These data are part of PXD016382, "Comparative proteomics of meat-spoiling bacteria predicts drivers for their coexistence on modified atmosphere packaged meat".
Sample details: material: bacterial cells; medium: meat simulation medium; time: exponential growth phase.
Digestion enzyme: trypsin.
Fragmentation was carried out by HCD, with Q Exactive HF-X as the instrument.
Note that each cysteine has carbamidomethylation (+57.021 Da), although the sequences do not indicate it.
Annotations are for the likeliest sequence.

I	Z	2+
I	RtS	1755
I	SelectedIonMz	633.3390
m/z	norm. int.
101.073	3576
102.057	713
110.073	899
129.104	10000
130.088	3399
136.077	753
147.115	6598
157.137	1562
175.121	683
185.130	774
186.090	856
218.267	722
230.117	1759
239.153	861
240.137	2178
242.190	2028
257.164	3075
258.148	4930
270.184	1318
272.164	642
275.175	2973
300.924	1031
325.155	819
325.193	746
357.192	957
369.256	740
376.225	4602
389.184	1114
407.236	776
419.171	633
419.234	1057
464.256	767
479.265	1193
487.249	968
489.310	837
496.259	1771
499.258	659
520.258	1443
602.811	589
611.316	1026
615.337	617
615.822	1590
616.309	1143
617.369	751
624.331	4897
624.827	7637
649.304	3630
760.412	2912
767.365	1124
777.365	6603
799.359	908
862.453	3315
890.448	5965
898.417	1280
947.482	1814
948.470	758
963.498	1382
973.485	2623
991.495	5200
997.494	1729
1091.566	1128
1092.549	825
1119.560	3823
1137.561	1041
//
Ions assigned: 129.10 y1-H2O, 624.83 precursor-NH3(2+), 777.37 b6, 147.12 y1, 890.45 b7, 991.50 b8, 258.15 y2-NH3, 624.33 precursor-H2O(2+), 376.23 y3, 1119.56 b9, 649.30 b5, 101.07 immonium Q, 130.09 y1-NH3, 862.45 a7, 257.16 y2-H2O, 275.18 y2, 973.49 b8-H2O, 230.12 internal TQ, 520.26 b4, 963.50 a8, 1091.57 a9, 389.18 b6(2+), 487.25 b8-H2O(2+), 357.19 b3, 489.31 y4, 325.16 b5(2+), 136.08 immonium Y, 617.37 y5, 102.06 immonium E
Candidate sequences:
1. RAEYEQLTQK, confident, 99%
Calculated mass: 1264.6412 Da
Precursor mass error: +17.6 ppm
Intensity explained: 71%
Backbone bonds with an ion: 7 of 9
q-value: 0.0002
Taxon: Brochothrix thermosphacta
Measured neutral mass: 1264.663 Da
Order not fixed by the main ion series: R1-E3